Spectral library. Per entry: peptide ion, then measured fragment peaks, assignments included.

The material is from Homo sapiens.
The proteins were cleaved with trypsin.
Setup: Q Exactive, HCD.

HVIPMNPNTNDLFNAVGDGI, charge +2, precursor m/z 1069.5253
120.08	30	imm(F)
136.08	17	?
138.06	19	?
168.07	10	?
189.12	15	y2
204.09	47	?
209.14	9	a2
215.14	9	?
237.13	33	b2
251.10	20	?
274.09	8	?
275.17	16	?
276.13	29	?
279.10	33	?
285.16	17	internal NAV
297.16	8	?
332.21	46	b3-H2O
343.16	32	y4-H2O
350.22	97	b3
366.14	26	?
426.17	9	?
442.23	19	y5-H2O
460.24	42	y5
531.28	15	y6
578.31	17	b5
617.29	10	b11^2+
668.27	9	?
672.23	9	?
673.83	9	b12^2+
674.33	22	?
692.36	46	b6
746.33	33	?
747.35	18	b13^2+
747.87	9	?
779.30	9	?
804.39	9	b14^2+
831.38	22	b15-NH3^2+
839.90	100	b15^2+
882.90	9	?
884.36	9	?
916.44	30	?
975.40	8	?
987.44	8	?
1031.46	19	?
1050.47	9	?
1054.47	8	?
1071.46	46	?
1118.51	36	?
1169.52	19	?
1226.64	34	?
1233.54	69	?
1329.57	25	?
1330.59	10	?
1346.63	52	?
1357.65	27	?
1429.67	8	y14-NH3
1493.73	38	b13
1494.69	20	?
1568.85	9	?
1569.85	17	?
1588.68	23	?
1607.74	17	b14
1678.75	10	?
1679.79	9	?
Certainty: confident

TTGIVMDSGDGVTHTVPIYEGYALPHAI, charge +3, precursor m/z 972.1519
130.09	6	?
143.12	5	?
173.13	7	internal VT-CO
175.11	12	a2
185.09	5	b2-H2O
201.12	12	internal VT
203.10	18	b2
235.12	14	internal PH
242.11	20	b3-H2O
260.12	27	b3
266.15	6	?
270.18	4	internal GIV
272.16	32	internal TGI
284.16	5	?
327.20	5	?
340.20	6	y3
343.20	18	?
345.21	37	a4
355.20	6	b4-H2O
373.21	28	b4
419.24	5	y4-H2O
431.23	6	?
437.25	46	y4
444.28	6	a5
454.27	12	b5-H2O
472.28	13	b5
544.31	9	?
550.34	7	y5
590.33	5	?
608.34	11	?
621.37	5	y6
626.35	5	?
672.35	9	y12^2+
673.37	7	?
691.38	10	?
693.39	6	?
755.42	5	?
802.42	13	?
816.41	6	?
841.45	10	y8
868.49	6	?
886.50	5	?
907.47	5	?
913.46	100	?
969.50	5	y18^2+
970.02	5	?
970.51	10	?
1015.56	7	?
1060.53	51	?
1099.05	8	y21^2+
1100.46	10	?
1133.56	9	y10
1156.56	16	y22^2+
1173.61	19	?
1199.54	8	?
1206.57	4	?
1213.58	5	?
1222.09	23	y23^2+
1271.63	26	y24^2+
1320.68	35	?
1343.70	34	y12
1356.67	9	?
1571.73	6	b16
1603.84	33	?
Certainty: confident

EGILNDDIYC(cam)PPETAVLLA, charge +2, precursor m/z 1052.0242
120.08	4	?
138.06	4	?
199.18	16	?
203.14	12	y2
204.13	9	?
227.18	27	?
245.13	4	?
263.14	9	?
272.16	4	a3
300.15	10	b3
303.20	5	?
316.22	8	y3
324.15	30	internal PPE
326.24	9	internal VLL
407.19	50	?
416.29	4	?
425.20	21	internal PPET
458.19	4	internal LNDD
472.26	4	?
478.23	25	?
496.24	19	internal PPETA
510.26	4	b5-NH3
567.22	12	?
567.31	9	?
585.34	5	?
595.31	41	internal PPETAV
708.39	31	?
722.29	9	?
739.32	10	b7-H2O
740.31	9	b7-NH3
755.33	9	?
757.34	8	b7
800.35	19	?
809.36	4	?
809.86	4	?
819.33	4	?
821.47	18	?
835.87	35	?
844.87	7	?
852.40	11	b8-H2O
870.42	18	b8
910.52	40	y9
912.52	4	?
918.40	4	?
921.40	4	?
1015.46	10	b9-H2O
1016.46	10	b9-NH3
1031.48	8	?
1033.49	32	b9
1046.50	17	?
1047.49	9	?
1053.93	9	?
1081.43	4	?
1159.56	5	?
1165.52	4	a10
1175.49	10	?
1176.50	26	?
1193.51	100	b10
1416.67	11	?
1417.66	12	?
1515.74	9	?
1516.69	4	?
1517.67	7	?
1688.75	4	b15
Certainty: confident